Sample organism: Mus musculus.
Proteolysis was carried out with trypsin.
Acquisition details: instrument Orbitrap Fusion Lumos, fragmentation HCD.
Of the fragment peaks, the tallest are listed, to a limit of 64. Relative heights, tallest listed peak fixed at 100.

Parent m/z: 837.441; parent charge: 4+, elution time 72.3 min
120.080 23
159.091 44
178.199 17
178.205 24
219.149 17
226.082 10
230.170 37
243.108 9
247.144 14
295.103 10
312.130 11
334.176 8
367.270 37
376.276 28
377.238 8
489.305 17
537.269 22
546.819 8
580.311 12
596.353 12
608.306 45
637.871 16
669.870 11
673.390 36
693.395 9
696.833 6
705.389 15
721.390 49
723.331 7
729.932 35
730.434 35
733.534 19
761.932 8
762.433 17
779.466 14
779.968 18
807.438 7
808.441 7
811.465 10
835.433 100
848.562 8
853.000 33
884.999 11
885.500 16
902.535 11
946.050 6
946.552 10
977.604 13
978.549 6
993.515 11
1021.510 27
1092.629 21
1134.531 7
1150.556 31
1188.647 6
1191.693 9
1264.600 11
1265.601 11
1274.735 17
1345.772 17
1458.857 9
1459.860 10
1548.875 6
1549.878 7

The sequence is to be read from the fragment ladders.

A neutral mass of 3345.735 Da follows from the precursor at m/z 837.441 with charge 4+.

The y ladder begins at 19.018 (water plus a proton) and is read from the C-terminus:
y1 376.276: +357.258 = K(+229.16)
y2 733.534: +357.258 = K(+229.16)
y3 848.562: +115.028 = D
y4 977.604: +129.042 = E
y5 1092.629: +115.025 = D
y6 1191.693: +99.064 = V
Last y ion to MH+: 2155.05 = an open gap

Here is the b series, read from the N-terminus and starting from a proton (1.007):
b1 377.238: +376.231 = F with the terminal +229.16
b2 537.269: +160.031 = C(+57.02)
b3 608.306: +71.037 = A
b4 721.390: +113.084 = L/I
b5 835.433: +114.043 = N
b6 1021.510: +186.077 = W
b7 1150.556: +129.046 = E
b8 1264.600: +114.044 = N

Joining the ladders at b 1264.600 and y 1191.693: 891.46 = an open gap

These steps get as far as (+229.16)-FC(+57.02)ALNWEN<gap 891.46>VDEDK(+229.16)K(+229.16), leaving the gaps open. L = Leu or Ile.

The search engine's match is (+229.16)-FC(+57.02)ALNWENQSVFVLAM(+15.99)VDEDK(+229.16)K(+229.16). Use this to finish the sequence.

891.46 Da is QSVFVLAM(+15.99), whose residues add up to 891.452.
Total: 3345.735 Da calculated, 3345.735 Da from the precursor.

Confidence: high
Assignments:
  120.080 imm. F
  159.091 imm. W
  219.149 int(VF-CO)
  230.170 intact tag
  243.108 int(NQ)
  247.144 int(VF)
  334.176 int(SVF)
  367.270 y(2)++
  376.276 y(1)
  377.238 b(1)
  489.305 y(4)++
  537.269 b(2)
  546.819 y(5)++
  580.311 a(3)
  596.353 y(6)++
  608.306 b(3)
  637.871 y(7)-CH4SO++
  669.870 y(7)++
  673.390 y(8)-CH4SO++
  693.395 a(4)
  705.389 y(8)++
  721.390 b(4)
  729.932 y(9)-CH4SO++
  730.434 y(9)-CH4SO++ isotope
  733.534 y(2)
  761.932 y(9)++
  779.466 y(10)-CH4SO++
  779.968 y(10)-CH4SO++ isotope
  807.438 a(5)
  808.441 a(5) isotope
  811.465 y(10)++
  835.433 b(5)
  848.562 y(3)
  853.000 y(11)-CH4SO++
  884.999 y(11)++
  885.500 y(11)++ isotope
  977.604 y(4)
  993.515 a(6)
  1021.510 b(6)
  1092.629 y(5)
  1150.556 b(7)
  1191.693 y(6)
  1264.600 b(8)
  1265.601 b(8) isotope
  1274.735 y(7)-CH4SO
  1345.772 y(8)-CH4SO
  1458.857 y(9)-CH4SO
  1459.860 y(9)-CH4SO isotope